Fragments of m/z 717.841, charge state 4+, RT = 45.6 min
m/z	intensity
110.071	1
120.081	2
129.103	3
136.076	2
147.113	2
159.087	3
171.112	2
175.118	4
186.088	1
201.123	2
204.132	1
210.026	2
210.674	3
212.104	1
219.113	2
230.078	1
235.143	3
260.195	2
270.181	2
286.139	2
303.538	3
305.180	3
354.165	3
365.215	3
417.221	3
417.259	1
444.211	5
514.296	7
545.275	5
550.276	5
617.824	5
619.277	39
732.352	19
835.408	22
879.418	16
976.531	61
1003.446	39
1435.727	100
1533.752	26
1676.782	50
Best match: VAM(ox)THPLAVTHC(cam)NIDMESLISDQNR
Confidence in the match: uncertain
Other possibilities: VAMTHPLAVTHC(cam)NIDM(ox)ESLISDQNR, uncertain
Peak annotations, assuming the first: b15+ (1676.782); y5+ (619.277); b18-H2O++ (1003.446); y1+ (175.118); y3+ (417.221); b2+ (171.112); immonium H (110.071)

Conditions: The sample was taken from Chlamydomonas reinhardtii. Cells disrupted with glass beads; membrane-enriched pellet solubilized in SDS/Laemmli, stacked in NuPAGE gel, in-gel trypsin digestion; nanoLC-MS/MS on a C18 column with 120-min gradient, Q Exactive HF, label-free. Experimental condition: material: cells, membrane-enriched pellet; treatment: control (UV-B blocked); time: 16 h; medium: High Salt Medium. Enzyme: trypsin. Spectra were acquired on Q Exactive HF.